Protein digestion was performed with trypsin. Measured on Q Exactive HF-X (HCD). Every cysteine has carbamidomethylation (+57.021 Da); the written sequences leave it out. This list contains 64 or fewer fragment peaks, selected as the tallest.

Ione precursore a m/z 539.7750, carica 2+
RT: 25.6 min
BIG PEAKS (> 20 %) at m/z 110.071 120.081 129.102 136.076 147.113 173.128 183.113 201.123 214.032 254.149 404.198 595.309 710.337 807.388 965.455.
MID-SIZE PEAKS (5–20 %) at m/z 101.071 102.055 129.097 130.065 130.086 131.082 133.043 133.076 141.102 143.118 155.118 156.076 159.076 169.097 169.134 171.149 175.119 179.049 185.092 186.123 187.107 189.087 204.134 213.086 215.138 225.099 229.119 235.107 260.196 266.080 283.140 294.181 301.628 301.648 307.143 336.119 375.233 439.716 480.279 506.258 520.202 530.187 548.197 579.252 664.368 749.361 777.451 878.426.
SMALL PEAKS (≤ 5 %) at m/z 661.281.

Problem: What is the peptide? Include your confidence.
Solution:
#1 LSAPDN[+0.9840]GYIK | 99%

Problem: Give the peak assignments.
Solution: {"y1": 147.113, "y2": 260.196, "y4": 480.279, "y5": 595.309, "y6": 710.337, "y7": 807.388, "y7 2+": 404.198, "y8": 878.426, "y8 2+": 439.716, "y9": 965.455, "b2": 201.123, "y1-H2O": 129.102, "y1-NH3": 130.086, "b2-H2O": 183.113, "b3-H2O": 254.149, "a2": 173.128, "internal SA-CO": 131.082, "internal AP-CO": 141.102, "internal SA": 159.076, "internal AP": 169.097, "internal PD-CO": 185.092, "internal PD": 213.086, "internal N[+0.9840]GY": 336.119, "internal PDN[+0.9840]GY": 548.197, "internal PDN[+0.9840]GYI": 661.281, "imm. Y": 136.076}